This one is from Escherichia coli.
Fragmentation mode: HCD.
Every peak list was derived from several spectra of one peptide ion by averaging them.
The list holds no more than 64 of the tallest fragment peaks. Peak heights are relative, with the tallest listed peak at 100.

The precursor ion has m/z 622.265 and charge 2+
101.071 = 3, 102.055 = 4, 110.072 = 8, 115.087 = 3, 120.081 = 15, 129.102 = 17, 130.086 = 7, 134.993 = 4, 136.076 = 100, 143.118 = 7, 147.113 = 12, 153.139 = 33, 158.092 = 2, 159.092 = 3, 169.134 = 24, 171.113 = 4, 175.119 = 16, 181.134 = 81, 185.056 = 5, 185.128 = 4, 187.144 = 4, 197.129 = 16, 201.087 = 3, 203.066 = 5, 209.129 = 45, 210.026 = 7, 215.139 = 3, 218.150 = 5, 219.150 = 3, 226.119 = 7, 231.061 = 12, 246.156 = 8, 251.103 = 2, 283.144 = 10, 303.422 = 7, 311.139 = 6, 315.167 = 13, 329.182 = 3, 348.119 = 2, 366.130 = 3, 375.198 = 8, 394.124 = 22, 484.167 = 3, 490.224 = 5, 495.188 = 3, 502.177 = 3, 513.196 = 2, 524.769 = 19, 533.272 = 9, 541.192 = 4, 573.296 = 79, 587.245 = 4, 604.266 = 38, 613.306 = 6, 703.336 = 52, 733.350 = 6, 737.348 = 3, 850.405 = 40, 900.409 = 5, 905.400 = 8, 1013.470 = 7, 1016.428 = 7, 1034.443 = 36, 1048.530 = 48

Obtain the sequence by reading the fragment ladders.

The precursor's neutral mass is 1242.515 Da, given m/z 622.265 and charge 2+.

y-ion series, C-terminus onward, starting at 19.018 (water plus a proton):
y1 175.119: +156.101 = R
y2 246.156: +71.037 = A
y3 375.198: +129.042 = E
y4 490.224: +115.026 = D
y5 604.266: +114.042 = N
y6 703.336: +99.070 = V
y7 850.405: +147.069 = F
y8 1013.470: +163.065 = Y
Step from the last y ion to MH+: 230.05 = a gap consistent with D + D

b ions: N-terminus first, starting mass one proton (1.007):
b2 231.061: +230.054 = a gap consistent with D + D
b3 394.124: +163.063 = Y
b4 541.192: +147.068 = F

Putting the steps together: [230.054]YFVNDEAR. This is not a full sequence.

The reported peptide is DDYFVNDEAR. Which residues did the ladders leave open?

DD accounts for the 230.054 gap (calc. 230.054).
Total: 1242.515 Da calculated, 1242.515 Da from the precursor.

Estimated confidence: 0.99
Annotated peaks:
102.055	imm E
120.081	imm F
136.076	imm Y
158.092	y1-NH3
175.119	y1
203.066	a2
231.061	b2
246.156	y2
366.130	a3
375.198	y3
394.124	b3
490.224	y4
513.196	a4
541.192	b4
587.245	y5-NH3
604.266	y5
703.336	y6
850.405	y7
1013.470	y8